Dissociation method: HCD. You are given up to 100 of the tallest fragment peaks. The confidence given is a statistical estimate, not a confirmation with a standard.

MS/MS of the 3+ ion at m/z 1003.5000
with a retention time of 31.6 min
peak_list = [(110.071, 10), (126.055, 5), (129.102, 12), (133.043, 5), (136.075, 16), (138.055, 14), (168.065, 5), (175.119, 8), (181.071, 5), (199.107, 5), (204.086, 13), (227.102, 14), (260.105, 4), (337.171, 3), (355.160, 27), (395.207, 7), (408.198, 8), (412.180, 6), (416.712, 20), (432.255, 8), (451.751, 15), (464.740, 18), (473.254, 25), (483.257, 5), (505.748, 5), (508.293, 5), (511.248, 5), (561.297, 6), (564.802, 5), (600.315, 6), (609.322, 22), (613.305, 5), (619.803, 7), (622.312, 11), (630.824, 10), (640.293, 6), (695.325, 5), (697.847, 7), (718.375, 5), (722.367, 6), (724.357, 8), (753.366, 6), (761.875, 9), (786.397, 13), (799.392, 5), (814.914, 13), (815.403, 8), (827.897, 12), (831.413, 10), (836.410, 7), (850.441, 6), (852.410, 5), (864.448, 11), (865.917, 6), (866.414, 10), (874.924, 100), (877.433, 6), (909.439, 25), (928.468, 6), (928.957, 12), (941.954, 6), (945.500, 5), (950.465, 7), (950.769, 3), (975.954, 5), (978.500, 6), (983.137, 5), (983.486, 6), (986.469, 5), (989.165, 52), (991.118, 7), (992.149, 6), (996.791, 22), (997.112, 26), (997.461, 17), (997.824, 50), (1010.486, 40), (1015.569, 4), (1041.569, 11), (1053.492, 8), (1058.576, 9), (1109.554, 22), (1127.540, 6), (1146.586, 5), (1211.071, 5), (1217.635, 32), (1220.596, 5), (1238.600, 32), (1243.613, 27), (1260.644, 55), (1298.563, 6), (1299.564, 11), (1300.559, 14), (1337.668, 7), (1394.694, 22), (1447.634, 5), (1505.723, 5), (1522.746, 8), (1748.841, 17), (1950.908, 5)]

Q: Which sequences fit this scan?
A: (carb)-HRQGPVNLLSDPEQGVEVTGQYEREK
Assignment confidence: firm

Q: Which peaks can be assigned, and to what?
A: 874.92 is y(15)++; 1260.64 is b(11)+; 997.82 is prec-NH3+++; 1010.49 is y(8)+; 1238.60 is y(10)+; 1243.61 is b(11)-NH3+; 355.16 is internal PEQ; 909.44 is y(7)+; 473.25 is b(8)++; 1109.55 is y(9)+; 1394.69 is y(12)+; 416.71 is b(7)++; 464.74 is b(8)-NH3++; 1748.84 is y(15)+; 136.08 is immonium Y; 227.10 is internal PE; 129.10 is y(1)-H2O+; 827.90 is b(15)-NH3++; 622.31 is b(11)-NH3++; 866.41 is y(15)-NH3++; 630.82 is b(11)++; 110.07 is immonium H; 1058.58 is b(9)+; 761.88 is y(13)++; 724.36 is y(5)+; 408.20 is b(7)-NH3++; 432.26 is y(3)+; 1522.75 is y(13)+; 1337.67 is y(11)+; 697.85 is y(12)++; 836.41 is b(15)++; 950.47 is b(17)++; 619.80 is y(10)++; 941.95 is b(17)-NH3++; 865.92 is y(15)-H2O++; 561.30 is y(4)+; 877.43 is b(16)-NH3++; 640.29 is internal PEQGVE; 753.37 is y(13)-NH3++; 928.47 is b(8)-NH3+; 412.18 is internal PEQG; 1950.91 is y(17)+; 799.39 is b(14)-NH3++; 181.07 is b(1)+; 945.50 is b(8)+; 975.95 is y(17)++; 511.25 is internal PEQGV; 199.11 is internal PE-CO; 852.41 is y(6)+; 1220.60 is y(10)-H2O+; 718.38 is b(6)+; 564.80 is b(10)-NH3++; 1505.72 is y(13)-NH3+; 505.75 is y(8)++; 337.17 is b(2)+

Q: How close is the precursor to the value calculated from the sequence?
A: By calculation the m/z is 1003.4989, which means an error of +1.1 ppm.

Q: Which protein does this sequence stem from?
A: Inter-alpha-trypsin inhibitor heavy chain H4 (ITIH4, Q14624), residues 752 to 777.